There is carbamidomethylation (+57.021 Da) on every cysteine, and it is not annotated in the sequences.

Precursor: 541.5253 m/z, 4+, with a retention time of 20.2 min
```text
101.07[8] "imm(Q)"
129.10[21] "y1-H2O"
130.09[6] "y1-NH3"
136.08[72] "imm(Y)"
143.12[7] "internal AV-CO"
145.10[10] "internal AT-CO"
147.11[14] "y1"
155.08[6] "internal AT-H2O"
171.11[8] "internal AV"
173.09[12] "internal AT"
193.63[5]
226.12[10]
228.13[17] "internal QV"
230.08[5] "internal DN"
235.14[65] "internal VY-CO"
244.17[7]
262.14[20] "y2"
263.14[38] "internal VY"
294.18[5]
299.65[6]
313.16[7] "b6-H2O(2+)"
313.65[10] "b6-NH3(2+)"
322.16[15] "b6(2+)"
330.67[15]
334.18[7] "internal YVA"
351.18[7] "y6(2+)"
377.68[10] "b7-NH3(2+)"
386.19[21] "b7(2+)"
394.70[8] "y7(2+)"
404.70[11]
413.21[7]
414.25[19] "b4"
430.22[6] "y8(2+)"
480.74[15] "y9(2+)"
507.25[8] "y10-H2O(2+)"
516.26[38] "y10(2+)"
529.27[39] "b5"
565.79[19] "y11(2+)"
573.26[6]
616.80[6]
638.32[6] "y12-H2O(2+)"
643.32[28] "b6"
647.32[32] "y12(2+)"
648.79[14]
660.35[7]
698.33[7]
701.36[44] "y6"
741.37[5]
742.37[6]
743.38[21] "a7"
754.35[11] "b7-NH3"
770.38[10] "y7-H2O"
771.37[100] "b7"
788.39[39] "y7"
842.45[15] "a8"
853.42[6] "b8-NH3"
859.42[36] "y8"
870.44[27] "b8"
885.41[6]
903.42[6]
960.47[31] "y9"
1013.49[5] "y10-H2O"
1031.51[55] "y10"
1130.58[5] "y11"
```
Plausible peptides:
1. SRAVDNQVYVATASPARDDK (confidence 99%)
Modified residues: none; Elemental formula: C90H147N29O33; Theoretical neutral mass: 2162.0716 Da; Precursor mass error: +0.2 ppm; Intensity explained: 89%; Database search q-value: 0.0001; Protein's organism: Homo sapiens; Precursor neutral mass: 2162.072 Da; Stretches of unproven order: S1-V4, P15-D18

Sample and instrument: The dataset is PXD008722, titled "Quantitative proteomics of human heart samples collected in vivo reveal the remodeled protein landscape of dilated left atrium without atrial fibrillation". Taxon: Homo sapiens. Sample conditions: material: right atrium biopsy; clinical group: mitral valve regurgitation; fraction: 12. The digestion used trypsin. The fragmentation method was HCD, and the measurements were made on Q Exactive.